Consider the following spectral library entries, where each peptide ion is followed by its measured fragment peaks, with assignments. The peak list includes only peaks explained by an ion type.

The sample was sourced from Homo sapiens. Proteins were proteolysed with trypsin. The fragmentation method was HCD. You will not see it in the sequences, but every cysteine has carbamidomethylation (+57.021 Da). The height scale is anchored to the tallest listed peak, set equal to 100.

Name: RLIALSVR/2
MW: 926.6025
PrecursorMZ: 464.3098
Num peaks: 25
112.088 13 Imm-R-NH3
157.109 26 y1-H2O
158.093 29 y1-NH3
159.113 9 internal SV-CO
175.120 100 y1
187.108 8 internal SV
253.167 13 b2-NH3
257.161 13 y2-NH3
274.188 8 y2
344.192 9 y3-NH3
437.290 9 b4-NH3
454.314 11 b4
455.797 34 p-NH3++
539.403 9 a5
545.344 19 y5
550.372 8 b5-NH3
567.399 21 b5
626.435 6 a6
636.422 26 b6-H2O
637.409 22 b6-NH3
654.432 47 b6
658.427 42 y6
725.505 49 a7
753.500 22 b7
771.511 43 y7
Confidence: 99%

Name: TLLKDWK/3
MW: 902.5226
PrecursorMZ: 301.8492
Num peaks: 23
129.103 57 y1-H2O
130.087 8 y1-NH3
147.114 14 y1
159.092 5 Imm-W
187.145 100 a2
197.129 3 b2-H2O
199.181 18 internal LL-CO
215.140 9 b2
227.177 5 internal LL
242.187 14 internal LK
244.131 7 internal KD
315.183 6 y2-H2O
316.166 12 y2-NH3
333.194 79 y2
345.204 9 y5++
357.215 23 internal LKD
401.747 3 y6++
430.210 5 y3-H2O
448.221 28 y3
470.300 17 internal LLKD
558.307 12 y4-H2O
576.317 33 y4
689.402 8 y5
Confidence: 99%